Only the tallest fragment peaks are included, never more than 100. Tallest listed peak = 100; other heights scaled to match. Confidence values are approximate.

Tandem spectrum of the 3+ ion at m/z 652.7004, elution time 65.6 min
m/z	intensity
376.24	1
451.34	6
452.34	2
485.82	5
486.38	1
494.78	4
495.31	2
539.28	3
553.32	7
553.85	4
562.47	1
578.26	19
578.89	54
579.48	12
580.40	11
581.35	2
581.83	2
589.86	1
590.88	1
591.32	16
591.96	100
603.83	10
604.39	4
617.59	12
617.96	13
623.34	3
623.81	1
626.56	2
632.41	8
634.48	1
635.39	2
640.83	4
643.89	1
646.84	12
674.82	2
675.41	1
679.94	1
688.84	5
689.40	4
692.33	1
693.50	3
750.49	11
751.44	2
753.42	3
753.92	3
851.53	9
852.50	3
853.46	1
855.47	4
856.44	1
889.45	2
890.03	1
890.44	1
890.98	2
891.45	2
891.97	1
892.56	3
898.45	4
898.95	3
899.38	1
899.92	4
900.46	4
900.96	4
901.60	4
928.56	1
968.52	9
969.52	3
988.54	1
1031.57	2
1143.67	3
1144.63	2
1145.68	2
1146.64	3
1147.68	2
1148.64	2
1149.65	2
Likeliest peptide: (+304.21)-C(+57.02)GIGYLHTGIEK(+304.21) (very high)
Modifications: a TMTpro tag on the N-terminus, carbamidomethylation on C1 and a TMTpro tag on K12 | Mass error: -0.1 ppm | Bond coverage: 8 of 11 | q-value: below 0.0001 | Source protein: NADH-quinone oxidoreductase subunit D (nuoD, A0A291QDT1) | Order taken from the database: C1-I3, G4-Y5
Fragment assignments: {"451.34": "y1", "452.34": "y1 isotope", "494.78": "y6^2+", "553.32": "b7^2+", "580.40": "y2", "581.35": "y2 isotope", "603.83": "b8^2+", "632.41": "b9^2+", "635.39": "b3", "646.84": "precursor-H2O^3+", "688.84": "b10^2+", "693.50": "y3", "750.49": "y4", "751.44": "y4 isotope", "753.42": "b11^2+", "851.53": "y5", "852.50": "y5 isotope", "855.47": "b5", "856.44": "b5 isotope", "968.52": "b6", "969.52": "b6 isotope"}

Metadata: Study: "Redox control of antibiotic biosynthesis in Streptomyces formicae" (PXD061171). Organism: Streptomyces formicae. Sample conditions: material: whole-cell biomass; medium: SFM agar; time: 5 days growth. Protein cleavage by trypsin. Spectra from Orbitrap Eclipse, fragmentation method CID. Fragments were measured at unit resolution, so match them within 0.5 m/z.